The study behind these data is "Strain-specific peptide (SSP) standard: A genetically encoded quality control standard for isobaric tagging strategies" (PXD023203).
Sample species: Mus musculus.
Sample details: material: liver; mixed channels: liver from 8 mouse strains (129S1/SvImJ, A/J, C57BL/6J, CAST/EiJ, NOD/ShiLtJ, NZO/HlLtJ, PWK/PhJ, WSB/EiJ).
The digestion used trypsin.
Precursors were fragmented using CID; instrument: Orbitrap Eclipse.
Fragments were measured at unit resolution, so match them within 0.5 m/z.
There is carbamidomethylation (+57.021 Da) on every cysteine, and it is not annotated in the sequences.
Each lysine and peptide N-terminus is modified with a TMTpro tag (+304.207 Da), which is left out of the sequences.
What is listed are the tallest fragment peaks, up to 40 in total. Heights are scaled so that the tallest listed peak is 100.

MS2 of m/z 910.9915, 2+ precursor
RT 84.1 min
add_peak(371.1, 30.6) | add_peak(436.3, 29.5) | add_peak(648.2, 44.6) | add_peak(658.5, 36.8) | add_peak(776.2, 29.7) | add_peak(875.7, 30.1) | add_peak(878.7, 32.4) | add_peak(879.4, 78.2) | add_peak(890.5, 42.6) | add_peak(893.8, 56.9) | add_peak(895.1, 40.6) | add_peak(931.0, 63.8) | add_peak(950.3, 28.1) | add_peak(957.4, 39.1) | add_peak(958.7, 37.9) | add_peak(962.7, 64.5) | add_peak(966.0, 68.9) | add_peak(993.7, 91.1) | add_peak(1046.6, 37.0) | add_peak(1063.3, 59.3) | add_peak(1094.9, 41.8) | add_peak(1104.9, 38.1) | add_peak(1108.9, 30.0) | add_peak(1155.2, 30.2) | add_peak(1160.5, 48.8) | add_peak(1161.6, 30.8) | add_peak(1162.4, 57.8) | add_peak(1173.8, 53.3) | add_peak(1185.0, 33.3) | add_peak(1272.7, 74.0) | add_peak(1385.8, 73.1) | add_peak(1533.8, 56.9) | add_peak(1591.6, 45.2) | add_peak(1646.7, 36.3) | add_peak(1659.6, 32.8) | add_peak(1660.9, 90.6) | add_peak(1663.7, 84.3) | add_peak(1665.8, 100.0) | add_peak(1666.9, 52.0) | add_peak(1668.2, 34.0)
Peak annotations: y5 658.5, y9 1173.8, y10 +V 1272.7, y11 +L 1385.8, b1 +M 436.3, b10 1533.8
Putative peptide: MLVQEEELQEIR
Probability: 99%
Modified residues: only the fixed ones
Error: +0.6 ppm
Share of listed intensity explained: 16%
Bond coverage: 5 of 11
Order taken from the database: Q4-E7, L8-E10, I11-R12